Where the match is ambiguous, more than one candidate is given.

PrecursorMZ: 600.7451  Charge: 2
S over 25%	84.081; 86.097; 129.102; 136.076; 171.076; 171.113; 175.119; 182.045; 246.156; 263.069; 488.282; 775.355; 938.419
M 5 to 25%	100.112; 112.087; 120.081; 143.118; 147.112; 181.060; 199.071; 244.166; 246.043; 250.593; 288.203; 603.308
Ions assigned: 86.097 imm L/I; 175.119 y1; 136.076 imm Y; 263.069 b2; 246.156 y2; 938.419 y8; 775.355 y7; 488.282 y4; 199.071 b2-CH4SO; 603.308 y5; 112.087 imm R-NH3
Candidates, best first:
#1 DM(ox)YGDDLEAR (0.99)
Modified residues: oxidation on M2 | Precursor error: -0.7 ppm | Bond coverage: 6 of 9 | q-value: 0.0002 | Protein match: SNW domain-containing protein 1 (SNW1, Q13573) | Protein positions: 457-466 | Species: Homo sapiens | Residues whose order the peaks leave open: D1-M2, G4-D5, L7-E8

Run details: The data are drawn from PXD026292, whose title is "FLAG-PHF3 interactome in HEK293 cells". Organism: Homo sapiens. Conditions of this sample: strain: HEK293T; material: cells (anti-FLAG immunoprecipitate); treatment: empty vector control; time: 48 h after transfection; extract: glycine eluate, trypsin digest. Digestion was done with trypsin. The spectra come from Q Exactive, and fragmentation was by HCD.